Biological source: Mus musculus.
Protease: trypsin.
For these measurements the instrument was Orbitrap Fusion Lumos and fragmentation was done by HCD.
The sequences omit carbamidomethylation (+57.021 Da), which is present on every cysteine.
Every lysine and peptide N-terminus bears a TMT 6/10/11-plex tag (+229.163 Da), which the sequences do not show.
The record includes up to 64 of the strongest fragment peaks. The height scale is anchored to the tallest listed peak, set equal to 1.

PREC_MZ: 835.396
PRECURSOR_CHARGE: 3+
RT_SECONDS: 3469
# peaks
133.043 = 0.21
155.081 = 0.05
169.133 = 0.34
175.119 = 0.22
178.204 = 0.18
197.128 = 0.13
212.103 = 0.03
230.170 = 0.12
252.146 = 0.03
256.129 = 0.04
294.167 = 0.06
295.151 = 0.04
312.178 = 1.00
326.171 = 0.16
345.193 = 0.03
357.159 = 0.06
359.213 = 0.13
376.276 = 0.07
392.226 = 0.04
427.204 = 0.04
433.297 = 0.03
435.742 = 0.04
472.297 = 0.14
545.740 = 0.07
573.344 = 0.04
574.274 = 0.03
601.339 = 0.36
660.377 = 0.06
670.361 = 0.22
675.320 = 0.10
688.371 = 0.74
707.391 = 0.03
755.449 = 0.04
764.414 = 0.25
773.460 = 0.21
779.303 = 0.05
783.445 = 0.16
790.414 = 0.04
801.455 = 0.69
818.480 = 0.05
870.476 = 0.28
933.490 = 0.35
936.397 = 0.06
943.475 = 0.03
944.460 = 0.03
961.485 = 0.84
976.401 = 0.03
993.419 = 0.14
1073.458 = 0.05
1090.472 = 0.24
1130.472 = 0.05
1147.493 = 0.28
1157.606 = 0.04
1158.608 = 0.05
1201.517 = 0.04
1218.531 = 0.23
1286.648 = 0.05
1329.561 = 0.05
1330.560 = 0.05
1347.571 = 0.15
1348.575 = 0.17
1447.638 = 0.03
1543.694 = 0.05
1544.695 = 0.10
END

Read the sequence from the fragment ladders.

For the precursor at m/z 835.396 in charge state 3+, the neutral mass is 2503.166 Da.

y series, C-terminal end first, starting from the mass of water plus a proton (19.018):
y1 175.119: +156.101 = R
y2 312.178: +137.059 = H
y3 427.204: +115.026 = D
y4 574.274: +147.070 = F
y5 675.320: +101.046 = T
y7 936.397: +261.077 = possibly C(+57.02) + T, or M(+15.99) + N (order not shown)
y8 993.419: +57.022 = G
y9 1090.472: +97.053 = P
y10 1147.493: +57.021 = G
y11 1218.531: +71.038 = A
y12 1347.571: +129.040 = E
y14 1543.694: +196.123 = possibly P + V (order not shown)
MH+ - last y ion: 960.48 = a gap (residues unknown)

b series, N-terminal residue first, counted from a proton (1.007):
b1 359.213: +358.206 = E with the terminal +229.16
b2 472.297: +113.084 = L/I
b3 601.339: +129.042 = E
b4 688.371: +87.032 = S
b5 801.455: +113.084 = L/I
b6 961.485: +160.030 = C(+57.02)
b8 1157.606: +196.121 = possibly P + V (order not shown)
b9 1286.648: +129.042 = E

That gives ELESLC[196.121 Da]EAGPG[261.077 Da]TFDHR; these steps do not settle the rest. Each L may be isoleucine.

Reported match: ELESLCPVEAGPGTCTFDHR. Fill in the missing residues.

Gap 196.121 -> PV (196.121)
Gap 261.077 -> TC[Carbamidomethyl] (261.078)
Calculated mass 2503.167 Da; observed 2503.166 Da.

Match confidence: 99%
Annotation: 312.178 (y2) | 961.485 (b6) | 688.371 (b4) | 801.455 (b5) | 601.339 (b3) | 933.490 (a6) | 169.133 (PV-CO internal) | 1147.493 (y10) | 1090.472 (y9) | 1218.531 (y11) | 670.361 (b4-H2O) | 175.119 (y1) | 133.043 (imm. C(cam)) | 773.460 (a5) | 1348.575 (y12 M+1) | 326.171 (PVE internal) | 783.445 (b5-H2O) | 1347.571 (y12) | 993.419 (y8) | 472.297 (b2) | 359.213 (b1) | 197.128 (PV internal) | 230.170 (intact tag) | 675.320 (y5) | 1544.695 (y14 M+1) | 545.740 (y9^2+) | 294.167 (y2-H2O) | 936.397 (y7) | 357.159 (CPV internal) | 660.377 (a4) | 1130.472 (y10-NH3) | 1330.560 (y12-H2O M+1) | 1543.694 (y14) | 155.081 (GP internal) | 1329.561 (y12-H2O) | 1286.648 (b9) | 1158.608 (b8 M+1) | 295.151 (y2-NH3) | 1157.606 (b8) | 427.204 (y3) | 256.129 (PGT internal) | 573.344 (a3) | 212.103 (GPG internal) | 943.475 (b6-H2O) | 976.401 (y8-NH3) | 574.274 (y4)